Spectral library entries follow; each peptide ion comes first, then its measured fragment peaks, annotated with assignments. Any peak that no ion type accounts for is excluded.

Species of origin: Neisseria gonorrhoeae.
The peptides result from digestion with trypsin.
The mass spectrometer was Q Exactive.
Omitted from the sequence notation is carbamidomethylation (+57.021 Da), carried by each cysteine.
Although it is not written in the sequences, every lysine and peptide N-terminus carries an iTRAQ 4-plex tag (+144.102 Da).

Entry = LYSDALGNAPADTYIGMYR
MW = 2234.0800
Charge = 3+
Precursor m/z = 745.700
# m/e,Intensity,assignment
136.0757,10,immonium Y
141.1022,9,int AP-CO
145.1090,8,intact tag
158.0924,3,y(1)-NH3
169.0972,7,int AP
172.0716,5,int GN
175.1192,8,y(1)
230.1982,4,a(1)
237.1227,3,int TY-CO
243.1090,3,int GNA
258.1927,9,b(1)
265.1182,2,int TY
284.1238,14,int PAD
321.1561,7,y(2)-NH3
338.1816,4,y(2)
385.1714,5,int PADT
421.2560,5,b(2)
469.2232,2,y(3)
490.2782,5,b(3)-H2O
508.2907,6,b(3)
509.2166,3,y(4)-NH3
526.2430,21,y(4)
548.2362,4,int PADTY
605.3065,5,b(4)-H2O
623.3151,81,b(4)
639.3282,18,y(5)
666.3598,4,a(5)
676.3473,3,b(5)-H2O
694.3519,93,b(5)
779.4443,3,a(6)
789.4232,2,b(6)-H2O
802.3915,17,y(6)
807.4364,23,b(6)
864.4582,28,b(7)
885.4280,2,y(7)-H2O
903.4385,46,y(7)
950.5031,3,a(8)
978.5007,15,b(8)
1000.4484,4,y(8)-H2O
1018.4669,34,y(8)
1049.5367,20,b(9)
1071.4885,4,y(9)-H2O
1089.5045,25,y(9)
1186.5569,100,y(10)
1257.5895,4,y(11)
END
Conf.: very high